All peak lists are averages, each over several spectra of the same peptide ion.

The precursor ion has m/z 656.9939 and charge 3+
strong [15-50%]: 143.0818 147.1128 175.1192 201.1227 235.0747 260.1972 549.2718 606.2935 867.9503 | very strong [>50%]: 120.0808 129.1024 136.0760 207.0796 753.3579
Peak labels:
  147.11 y1 +K
  260.20 y2 +L
  549.27 y4 +C(cam)E
  606.29 y5 +G
  753.36 y6 +F
  867.95 y14^2
  235.07 b2 +M(ox)S
  129.10 y1-18
  207.08 a2
  120.08 immonium F
  136.08 immonium Y
Proposed peptide: M(ox)SPLRPQNYLFGC(cam)ELK, probability 0.90
Calculated monoisotopic mass: 1967.9597 Da
Share of listed intensity explained: 88%
Protein match: Nucleophosmin (NPM1, P06748)
Protein's organism: Homo sapiens
Order taken from the database: M1-S2, P3-L10, C13-E14

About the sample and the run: The sample was obtained from Homo sapiens. MS/MS fragmentation: HCD.